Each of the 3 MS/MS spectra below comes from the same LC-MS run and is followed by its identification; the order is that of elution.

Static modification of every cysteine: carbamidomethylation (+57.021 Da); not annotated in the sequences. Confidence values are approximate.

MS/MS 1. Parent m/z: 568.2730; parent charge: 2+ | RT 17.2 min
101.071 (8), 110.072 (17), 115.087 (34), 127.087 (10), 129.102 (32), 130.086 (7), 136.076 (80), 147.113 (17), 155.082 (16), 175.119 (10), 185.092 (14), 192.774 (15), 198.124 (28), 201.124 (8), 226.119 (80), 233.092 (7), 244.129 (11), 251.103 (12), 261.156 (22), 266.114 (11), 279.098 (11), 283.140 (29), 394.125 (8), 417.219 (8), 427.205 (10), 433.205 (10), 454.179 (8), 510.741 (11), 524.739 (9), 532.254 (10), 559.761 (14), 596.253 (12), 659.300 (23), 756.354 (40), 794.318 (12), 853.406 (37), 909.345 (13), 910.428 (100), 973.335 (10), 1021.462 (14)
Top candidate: PQGPPPQ[+0.9840]GDNK - 0.99
Ion assignments:
147.113,y1 +K
261.156,y2 +N
433.205,y4 +GD
659.300,y6 +PQ[+0.9840]
756.354,y7 +P
853.406,y8 +P
427.205,y8(2+)
910.428,y9 +G
226.119,b2 +PQ
283.140,b3 +G
129.102,y1-18
130.086,y1-17
244.129,y2-17
1021.462,y10-17
510.741,y10-18(2+)
266.114,b3-17
198.124,a2
559.761,p-17(2+)
127.087,int GP-28
155.082,int GP
101.071,Imm-Q

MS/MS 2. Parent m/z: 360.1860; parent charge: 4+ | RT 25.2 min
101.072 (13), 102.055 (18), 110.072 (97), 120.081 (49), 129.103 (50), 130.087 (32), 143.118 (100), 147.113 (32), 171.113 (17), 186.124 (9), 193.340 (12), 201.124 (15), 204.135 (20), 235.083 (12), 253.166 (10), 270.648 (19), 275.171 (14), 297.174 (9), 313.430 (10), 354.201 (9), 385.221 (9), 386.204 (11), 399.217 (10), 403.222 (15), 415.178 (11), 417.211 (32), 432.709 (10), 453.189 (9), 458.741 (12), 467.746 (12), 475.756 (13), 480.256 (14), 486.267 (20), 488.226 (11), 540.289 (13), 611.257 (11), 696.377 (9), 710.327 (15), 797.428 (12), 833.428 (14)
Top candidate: AVQ[+0.9840]GFHTGVHQAGK - 0.99
Ion assignments:
147.113,y1 +K
204.135,y2 +G
275.171,y3 +A
540.289,y5 +HQ
270.648,y5(2+)
696.377,y7 +GV
797.428,y8 +T
399.217,y8(2+)
467.746,y9(2+) +H
171.113,b2 +AV
129.103,y1-18
130.087,y1-17
186.124,y2-18
385.221,y4-18
386.204,y4-17
458.741,y9-18(2+)
143.118,a2
101.072,Imm-Q
110.072,Imm-H
120.081,Imm-F

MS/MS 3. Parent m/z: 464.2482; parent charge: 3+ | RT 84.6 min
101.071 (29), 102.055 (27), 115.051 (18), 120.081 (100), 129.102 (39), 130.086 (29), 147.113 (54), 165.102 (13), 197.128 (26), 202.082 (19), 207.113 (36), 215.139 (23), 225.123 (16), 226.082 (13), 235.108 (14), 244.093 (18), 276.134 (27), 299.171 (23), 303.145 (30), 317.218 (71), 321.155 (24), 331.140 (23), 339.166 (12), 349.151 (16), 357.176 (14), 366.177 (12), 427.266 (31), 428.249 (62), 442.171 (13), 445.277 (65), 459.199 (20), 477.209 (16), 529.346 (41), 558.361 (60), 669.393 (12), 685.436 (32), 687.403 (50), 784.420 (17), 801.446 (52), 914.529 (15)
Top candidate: GGSFQLNELQGLK - 0.99
Ion assignments:
147.113,y1 +K
317.218,y3 +GL
445.277,y4 +Q
558.361,y5 +L
687.403,y6 +E
801.446,y7 +N
914.529,y8 +L
115.051,b2 +GG
202.082,b3 +S
349.151,b4 +F
477.209,b5 +Q
129.102,y1-18
130.086,y1-17
427.266,y4-18
428.249,y4-17
669.393,y6-18
784.420,y7-17
331.140,b4-18
459.199,b5-18
321.155,a4
207.113,int SF-28
226.082,int NE-18
235.108,int SF
244.093,int NE
276.134,int FQ
299.171,int LQG
339.166,int LNE-18
357.176,int LNE
101.071,Imm-Q
102.055,Imm-E
120.081,Imm-F

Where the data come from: Sample source (organism): Homo sapiens. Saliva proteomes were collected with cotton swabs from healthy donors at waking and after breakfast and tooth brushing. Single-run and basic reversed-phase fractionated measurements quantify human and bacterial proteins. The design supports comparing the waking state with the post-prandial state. Recorded for this sample: material: saliva; clinical group: healthy; fraction: 6. The sample was digested using trypsin. Fragmentation method: HCD.